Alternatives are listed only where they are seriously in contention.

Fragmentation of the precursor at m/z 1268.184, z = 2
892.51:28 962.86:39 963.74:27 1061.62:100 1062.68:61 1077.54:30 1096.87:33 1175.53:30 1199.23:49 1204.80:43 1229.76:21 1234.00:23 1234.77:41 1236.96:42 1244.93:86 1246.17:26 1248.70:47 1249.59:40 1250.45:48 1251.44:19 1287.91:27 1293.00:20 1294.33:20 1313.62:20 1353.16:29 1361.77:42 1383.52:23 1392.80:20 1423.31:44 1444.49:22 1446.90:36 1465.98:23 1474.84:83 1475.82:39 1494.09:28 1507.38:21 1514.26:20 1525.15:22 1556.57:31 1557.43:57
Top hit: [TMT6plex]-SIFWELQDIIPFGNNPIFR
Chance of being right: 60%
Precursor neutral mass: 2534.353 Da
Peak assignments: b5 892.51 | y9 1061.62 | y9 iso1 1062.68 | b8 1248.70 | b8 iso1 1249.59 | b9 1361.77 | b10 1474.84 | b10 iso1 1475.82

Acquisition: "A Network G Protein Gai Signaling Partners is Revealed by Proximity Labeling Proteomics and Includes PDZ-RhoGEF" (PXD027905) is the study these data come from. The biological source of the sample is Homo sapiens. Protease used: trypsin. The instrument in this experiment was Orbitrap Fusion; ions were fragmented by CID. The fragment scans are low resolution (about ±0.5 m/z).